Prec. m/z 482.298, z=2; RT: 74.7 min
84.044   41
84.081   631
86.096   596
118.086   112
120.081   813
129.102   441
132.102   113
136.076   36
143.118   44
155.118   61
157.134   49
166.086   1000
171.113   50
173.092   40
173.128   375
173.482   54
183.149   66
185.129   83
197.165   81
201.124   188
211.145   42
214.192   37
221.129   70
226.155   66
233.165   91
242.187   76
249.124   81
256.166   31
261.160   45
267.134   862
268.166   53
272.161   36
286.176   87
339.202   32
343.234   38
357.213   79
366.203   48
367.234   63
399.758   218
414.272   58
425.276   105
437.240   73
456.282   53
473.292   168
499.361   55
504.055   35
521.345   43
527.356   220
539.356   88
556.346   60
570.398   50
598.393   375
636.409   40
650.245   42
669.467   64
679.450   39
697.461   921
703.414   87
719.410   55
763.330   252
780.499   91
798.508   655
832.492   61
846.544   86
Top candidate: KLTALAVTF
P(correct): 0.99
Close rivals: n/a
PTMs: none | Intensity explained: 77% | Neutral mass: 962.581 Da | Residues whose order the peaks leave open: K1-L2
Interpreted peaks: imm. K-NH3 = 84.081 | imm. L/I = 86.096 | imm. F = 120.081 | int AV-CO = 143.118 | int AL-CO = 157.134 | y1 = 166.086 | int AV = 171.113 | int TA = 173.092 | int VT-CO = 173.128 | int AL = 185.129 | int VT = 201.124 | a2 = 214.192 | b2 = 242.187 | y2-H2O = 249.124 | int ALA = 256.166 | y2 = 267.134 | int LTA-H2O = 268.166 | int AVT = 272.161 | int LTA = 286.176 | b3 = 343.234 | int TALA = 357.213 | y3 = 366.203 | b8++ = 399.758 | b4 = 414.272 | y4 = 437.240 | p-H2O++ = 473.292 | a5 = 499.361 | b5 = 527.356 | a6 = 570.398 | b6 = 598.393 | a7 = 669.467 | b7-H2O = 679.450 | b7 = 697.461 | b8-H2O = 780.499 | b8 = 798.508
Likely interfering peptide: KLPLSPPLV/2 at m/z 482.32, with y1 = 118.086 | y4 = 425.276 | b5 = 539.356 | b6 = 636.409 | b8 = 846.544

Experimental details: Source species: Homo sapiens. Conditions of this sample: run type: fraction series; strain: SK-N-MC expressing HLA-A*02:01; material: cells; health: Ewing sarcoma; treatment: interferon gamma; dose: 100 IU/mL; time: 24 h; extract: HLA class I peptides (bb7.2 immunoprecipitation); fraction: 7. Digestion enzyme: none used. MS/MS on Orbitrap Fusion, fragmentation by HCD.